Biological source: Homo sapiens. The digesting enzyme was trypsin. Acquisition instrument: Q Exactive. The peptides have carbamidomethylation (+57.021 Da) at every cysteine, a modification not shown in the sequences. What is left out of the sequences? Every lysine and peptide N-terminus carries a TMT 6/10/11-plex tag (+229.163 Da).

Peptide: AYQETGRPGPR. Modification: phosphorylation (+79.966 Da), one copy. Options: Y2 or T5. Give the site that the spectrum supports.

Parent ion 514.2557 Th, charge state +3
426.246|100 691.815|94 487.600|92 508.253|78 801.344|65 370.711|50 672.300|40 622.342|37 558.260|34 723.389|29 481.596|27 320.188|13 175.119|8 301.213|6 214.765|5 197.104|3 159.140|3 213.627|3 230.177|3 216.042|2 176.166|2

Y2 carries the modification: AY[+79.9663]QETGRPGPR. Localization to Y2 is in line with y7++ at 370.711, b3+ at 672.300 and b4+ at 801.344; localization to T5 is not.

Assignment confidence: 99%
Ions assigned: 175.119 y1+, 213.627 y4++, 216.042 Y(ph) immonium, 320.188 y6++, 370.711 y7++, 426.246 y4+, 481.596 precursor-H3PO4+++, 508.253 precursor-H2O+++, 558.260 b7++, 622.342 y6-NH3+, 672.300 b3+, 723.389 y7-NH3+, 801.344 b4+